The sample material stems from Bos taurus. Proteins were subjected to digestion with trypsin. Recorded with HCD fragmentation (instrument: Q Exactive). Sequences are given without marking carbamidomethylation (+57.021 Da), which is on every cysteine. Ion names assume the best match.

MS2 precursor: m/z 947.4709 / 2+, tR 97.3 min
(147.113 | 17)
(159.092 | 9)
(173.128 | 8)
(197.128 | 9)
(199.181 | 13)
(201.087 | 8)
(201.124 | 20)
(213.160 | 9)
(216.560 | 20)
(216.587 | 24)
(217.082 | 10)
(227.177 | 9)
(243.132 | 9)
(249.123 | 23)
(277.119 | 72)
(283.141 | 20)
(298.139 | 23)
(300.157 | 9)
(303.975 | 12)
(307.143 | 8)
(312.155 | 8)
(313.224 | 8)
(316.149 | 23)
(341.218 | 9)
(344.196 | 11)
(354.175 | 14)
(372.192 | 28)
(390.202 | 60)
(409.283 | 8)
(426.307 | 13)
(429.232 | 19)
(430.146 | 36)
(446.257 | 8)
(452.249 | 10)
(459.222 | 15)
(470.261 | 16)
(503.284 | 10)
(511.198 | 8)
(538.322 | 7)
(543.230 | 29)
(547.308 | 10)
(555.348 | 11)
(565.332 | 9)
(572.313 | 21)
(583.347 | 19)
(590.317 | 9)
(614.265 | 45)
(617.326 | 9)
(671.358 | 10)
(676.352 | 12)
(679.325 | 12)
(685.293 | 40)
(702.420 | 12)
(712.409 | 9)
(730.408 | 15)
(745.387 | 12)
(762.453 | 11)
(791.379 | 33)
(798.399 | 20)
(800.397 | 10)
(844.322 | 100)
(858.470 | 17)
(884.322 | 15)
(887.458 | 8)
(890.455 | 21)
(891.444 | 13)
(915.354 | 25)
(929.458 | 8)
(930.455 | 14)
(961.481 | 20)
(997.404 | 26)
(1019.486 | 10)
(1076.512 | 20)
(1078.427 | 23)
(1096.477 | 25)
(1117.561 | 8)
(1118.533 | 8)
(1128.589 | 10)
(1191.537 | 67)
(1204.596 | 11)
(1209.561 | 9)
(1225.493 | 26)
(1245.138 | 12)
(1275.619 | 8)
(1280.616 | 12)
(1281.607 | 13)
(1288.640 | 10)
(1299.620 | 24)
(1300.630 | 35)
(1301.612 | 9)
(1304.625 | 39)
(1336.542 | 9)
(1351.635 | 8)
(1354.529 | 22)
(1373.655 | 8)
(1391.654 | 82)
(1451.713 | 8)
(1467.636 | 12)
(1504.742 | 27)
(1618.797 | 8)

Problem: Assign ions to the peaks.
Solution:
y1 147.113
y4 446.257
y5 547.308
y6 676.352
y7 791.379
y8 890.455
y9 961.481
y10 1076.512
y11 1191.537
y12 1304.625
y13 1391.654
y14 1504.742
b2 277.119
b3 390.202
b4 503.284
b5 590.317
y4-NH3 429.232
y13-H2O 1373.655
b3-H2O 372.192
b5-H2O 572.313
a2 249.123
internal-SLD-H2O 298.139
internal-EAV 300.157
internal-SLD 316.149

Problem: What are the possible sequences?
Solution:
1) EFLLSLDDAVDETEAVK (secure)